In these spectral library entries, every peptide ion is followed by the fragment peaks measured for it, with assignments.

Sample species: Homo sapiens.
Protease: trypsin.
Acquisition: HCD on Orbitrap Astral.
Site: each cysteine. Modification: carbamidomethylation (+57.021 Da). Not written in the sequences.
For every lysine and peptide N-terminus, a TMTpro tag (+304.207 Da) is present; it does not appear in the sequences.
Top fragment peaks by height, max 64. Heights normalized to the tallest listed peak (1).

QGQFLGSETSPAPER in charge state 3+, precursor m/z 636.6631
mz 115.087 intens 0.08
mz 120.080 intens 1.00 (imm(F))
mz 171.076 intens 0.13
mz 175.118 intens 0.24 (y_1)
mz 186.087 intens 0.10 (int(GQ))
mz 199.071 intens 0.10
mz 223.143 intens 0.10
mz 233.164 intens 0.08
mz 240.134 intens 0.10
mz 245.649 intens 0.09
mz 252.096 intens 0.09
mz 254.162 intens 0.17
mz 254.669 intens 0.11
mz 256.093 intens 0.13
mz 282.113 intens 0.09
mz 285.154 intens 0.09 (y_5^2)
mz 299.134 intens 0.10
mz 309.678 intens 0.09
mz 310.181 intens 0.16
mz 326.153 intens 0.11
mz 341.182 intens 0.13
mz 369.215 intens 0.17
mz 369.722 intens 0.07
mz 383.220 intens 0.15
mz 384.187 intens 0.30 (y_3-NH3)
mz 401.211 intens 0.27 (y_3)
mz 430.729 intens 0.07
mz 433.274 intens 0.29 (b_1)
mz 455.223 intens 0.07 (y_4-NH3)
mz 468.770 intens 0.07
mz 490.300 intens 0.15 (b_2)
mz 498.232 intens 0.08
mz 507.320 intens 0.30
mz 512.784 intens 0.08
mz 527.224 intens 0.07
mz 569.303 intens 0.75 (y_5)
mz 590.364 intens 0.21 (a_3)
mz 597.809 intens 0.08
mz 605.734 intens 0.07
mz 613.834 intens 0.07
mz 618.352 intens 0.77 (b_3)
mz 656.333 intens 0.30 (y_6)
mz 661.345 intens 0.09
mz 737.423 intens 0.13 (a_4)
mz 738.440 intens 0.07
mz 757.378 intens 0.46 (y_7)
mz 765.421 intens 0.79 (b_4)
mz 794.969 intens 0.10
mz 813.396 intens 0.11
mz 846.251 intens 0.08
mz 871.923 intens 0.08
mz 877.485 intens 0.08
mz 878.505 intens 0.26 (b_5)
mz 886.424 intens 0.07 (y_8)
mz 889.993 intens 0.24
mz 935.530 intens 0.14 (b_6)
mz 937.432 intens 0.12
mz 982.450 intens 0.07
mz 989.511 intens 0.07
mz 1012.468 intens 0.20 (y_10-H2O)
mz 1030.483 intens 0.43 (y_10)
mz 1083.280 intens 0.21
mz 1112.517 intens 0.09
mz 1117.543 intens 0.13
Estimated probability: 99%

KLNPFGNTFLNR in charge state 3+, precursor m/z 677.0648
mz 120.080 intens 0.21 (imm(F))
mz 124.112 intens 0.16
mz 125.108 intens 0.25
mz 136.075 intens 0.34
mz 175.118 intens 0.53 (y_1)
mz 228.155 intens 0.32
mz 230.169 intens 0.26
mz 300.165 intens 0.21
mz 303.197 intens 0.27
mz 320.681 intens 0.17
mz 323.216 intens 0.39
mz 388.229 intens 1.00
mz 402.245 intens 0.23 (y_3)
mz 411.804 intens 0.16
mz 416.196 intens 0.30
mz 433.270 intens 0.16
mz 474.239 intens 0.20
mz 482.824 intens 0.18 (b_3^2)
mz 573.660 intens 0.19
mz 582.230 intens 0.18
mz 611.295 intens 0.17
mz 628.331 intens 0.20
mz 633.394 intens 0.26 (b_6^2)
mz 636.329 intens 0.78
mz 650.358 intens 0.26 (y_5)
mz 651.856 intens 0.24
mz 667.852 intens 0.30
mz 671.385 intens 0.25 (p-NH3^3)
mz 672.072 intens 0.24
mz 673.386 intens 0.19
mz 712.374 intens 0.19
mz 717.388 intens 0.59
mz 765.902 intens 0.18
mz 787.929 intens 0.29
mz 811.407 intens 0.28
mz 813.973 intens 0.19
mz 821.428 intens 0.17 (y_7)
mz 832.417 intens 0.28
mz 887.503 intens 0.17
mz 895.477 intens 0.24
mz 903.456 intens 0.35
mz 909.446 intens 0.19
mz 926.506 intens 0.31
mz 929.474 intens 0.39
mz 935.024 intens 0.83
mz 937.050 intens 0.27
mz 968.492 intens 0.23 (y_8)
mz 1011.526 intens 0.18
mz 1050.532 intens 0.22
mz 1065.546 intens 0.94 (y_9)
mz 1107.559 intens 0.25
mz 1119.597 intens 0.28
mz 1121.509 intens 0.21
mz 1125.576 intens 0.40
mz 1176.605 intens 0.17
mz 1179.589 intens 0.18 (y_10)
mz 1193.584 intens 0.28
mz 1197.609 intens 0.54
mz 1316.396 intens 0.27
mz 1353.122 intens 0.56
mz 1434.695 intens 0.17
mz 1695.926 intens 0.27
mz 1708.894 intens 0.43
mz 1710.928 intens 0.16
Estimated probability: 99%